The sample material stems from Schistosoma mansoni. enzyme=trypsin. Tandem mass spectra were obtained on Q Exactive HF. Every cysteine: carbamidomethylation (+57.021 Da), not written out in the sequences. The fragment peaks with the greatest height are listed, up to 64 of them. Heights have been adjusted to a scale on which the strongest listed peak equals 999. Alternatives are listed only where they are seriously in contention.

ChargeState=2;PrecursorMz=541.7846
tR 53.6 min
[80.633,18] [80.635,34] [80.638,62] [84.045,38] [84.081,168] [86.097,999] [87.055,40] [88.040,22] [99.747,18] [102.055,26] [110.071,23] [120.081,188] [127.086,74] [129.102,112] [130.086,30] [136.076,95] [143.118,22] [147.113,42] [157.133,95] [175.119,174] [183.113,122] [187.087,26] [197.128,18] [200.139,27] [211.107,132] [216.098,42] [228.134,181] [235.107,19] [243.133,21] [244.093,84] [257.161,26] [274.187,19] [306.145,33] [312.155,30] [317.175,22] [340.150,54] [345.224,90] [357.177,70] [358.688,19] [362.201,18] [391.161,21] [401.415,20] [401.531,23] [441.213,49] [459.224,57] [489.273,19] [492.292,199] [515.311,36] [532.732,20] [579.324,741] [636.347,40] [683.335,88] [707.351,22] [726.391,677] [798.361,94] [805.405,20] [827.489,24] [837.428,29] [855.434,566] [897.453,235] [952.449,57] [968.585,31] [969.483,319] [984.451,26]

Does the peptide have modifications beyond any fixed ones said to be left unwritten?
No, none to report.

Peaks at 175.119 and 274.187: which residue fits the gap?
Here the gap is 99.068, a match for valine (V) with its residue mass of 99.068.

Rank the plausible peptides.
LNEFSFAVR (very high)

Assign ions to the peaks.
86.097 L/I immonium
579.324 y5
726.391 y6
855.434 y7
969.483 y8
492.292 y4
120.081 F immonium
228.134 b2
175.119 y1
211.107 b2-NH3
345.224 y3
244.093 NE internal
357.177 b3
952.449 y8-NH3
340.150 b3-NH3
216.098 NE-CO internal
87.055 N immonium
84.045 E-H2O immonium
306.145 SFA internal
837.428 y7-H2O
200.139 a2
257.161 y2-NH3
102.055 E immonium
391.161 NEF internal
235.107 FS internal
274.187 y2

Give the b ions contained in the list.
b2 and b3.

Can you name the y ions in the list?
y1, y2, y3, y4, y5, y6, y7 and y8.

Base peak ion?
m/z 86.097 represents L/I immonium, namely the immonium ion of leucine or isoleucine.

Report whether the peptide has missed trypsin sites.
No missed sites.